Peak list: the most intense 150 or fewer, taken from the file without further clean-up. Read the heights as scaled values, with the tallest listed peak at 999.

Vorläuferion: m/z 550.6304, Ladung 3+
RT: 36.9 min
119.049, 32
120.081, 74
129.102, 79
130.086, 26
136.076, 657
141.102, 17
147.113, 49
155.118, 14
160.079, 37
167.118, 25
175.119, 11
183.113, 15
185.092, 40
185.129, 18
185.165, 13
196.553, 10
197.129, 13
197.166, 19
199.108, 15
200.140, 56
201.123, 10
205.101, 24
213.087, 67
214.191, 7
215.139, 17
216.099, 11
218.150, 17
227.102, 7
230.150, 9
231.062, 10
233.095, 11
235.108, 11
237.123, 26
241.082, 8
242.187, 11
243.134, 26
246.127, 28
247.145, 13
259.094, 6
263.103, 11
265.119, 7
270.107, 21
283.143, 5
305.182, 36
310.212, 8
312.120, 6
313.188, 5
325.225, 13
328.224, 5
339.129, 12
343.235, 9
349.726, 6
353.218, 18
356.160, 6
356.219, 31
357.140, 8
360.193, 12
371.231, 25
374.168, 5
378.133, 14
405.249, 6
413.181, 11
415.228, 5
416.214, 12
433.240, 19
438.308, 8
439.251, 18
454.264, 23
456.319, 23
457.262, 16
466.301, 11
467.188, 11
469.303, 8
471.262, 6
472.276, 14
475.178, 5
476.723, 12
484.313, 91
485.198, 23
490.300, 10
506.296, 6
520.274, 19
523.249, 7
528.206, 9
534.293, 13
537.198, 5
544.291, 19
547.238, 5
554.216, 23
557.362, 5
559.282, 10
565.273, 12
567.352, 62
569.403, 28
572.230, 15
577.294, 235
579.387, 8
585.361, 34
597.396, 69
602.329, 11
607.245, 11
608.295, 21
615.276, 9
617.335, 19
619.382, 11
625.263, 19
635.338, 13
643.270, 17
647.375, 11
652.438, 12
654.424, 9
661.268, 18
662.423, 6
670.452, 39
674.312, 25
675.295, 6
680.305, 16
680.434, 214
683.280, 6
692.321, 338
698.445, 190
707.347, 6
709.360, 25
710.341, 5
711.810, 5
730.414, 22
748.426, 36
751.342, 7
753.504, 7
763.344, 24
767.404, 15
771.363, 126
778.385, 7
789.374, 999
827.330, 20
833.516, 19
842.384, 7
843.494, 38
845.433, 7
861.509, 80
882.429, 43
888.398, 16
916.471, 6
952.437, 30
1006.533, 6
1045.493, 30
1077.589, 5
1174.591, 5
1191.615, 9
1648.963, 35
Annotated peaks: 789.374 -> y8; 136.076 -> imm Y; 692.321 -> y7; 577.294 -> y6; 680.434 -> b6-H2O; 698.445 -> b6; 771.363 -> y8-H2O; 484.313 -> b4; 861.509 -> b7; 129.102 -> y1-H2O; 597.396 -> b5; 213.087 -> internal PD; 200.140 -> y2-H2O; 147.113 -> y1; 185.092 -> internal PD-CO; 670.452 -> a6; 843.494 -> b7-H2O; 305.182 -> y3; 356.219 -> internal LEI; 952.437 -> y9; 569.403 -> a5; 243.134 -> internal LE; 237.123 -> internal TY-CO; 130.086 -> y1-NH3; 371.231 -> b3; 674.312 -> y7-H2O; 456.319 -> a4; 485.198 -> internal PDGSQ; 270.107 -> internal PDG; 520.274 -> y5; 833.516 -> a7; 433.240 -> y4; 353.218 -> b3-H2O; 218.150 -> y2; 215.139 -> internal IT; 572.230 -> internal PDGSQS; 197.129 -> internal IT-H2O; 476.723 -> y9^2; 416.214 -> y4-NH3; 216.099 -> internal SQ; 242.187 -> b2; 466.301 -> b4-H2O; 559.282 -> y6-H2O; 201.123 -> y2-NH3; 343.235 -> a3; 310.212 -> internal IIT-H2O; 469.303 -> internal LEII; 357.140 -> internal PDGS; 579.387 -> b5-H2O; 214.191 -> a2; 265.119 -> internal TY; 675.295 -> y7-NH3; 349.726 -> b6^2; 374.168 -> internal SQSA; 328.224 -> internal IIT; 415.228 -> y4-H2O
Candidate: KLEIITYPDGSQSAK, confident, 99%
PTMs: none | Theoretical neutral mass: 1648.8672 Da | Mass error: +1.3 ppm | Explained intensity: 74% | Source protein: WW domain-containing protein (SMACR_02435, A0A8S8ZQM9) | Location: 77-91 | Observed mass: 1648.869 Da
Another precursor seems to contribute: NIDDFYDNYNTKK (3+), giving 490.300 -> y4; 767.404 -> y6; 882.429 -> y7; 1045.493 -> y8

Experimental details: Species: Sordaria macrospora. Proteolysis: trypsin.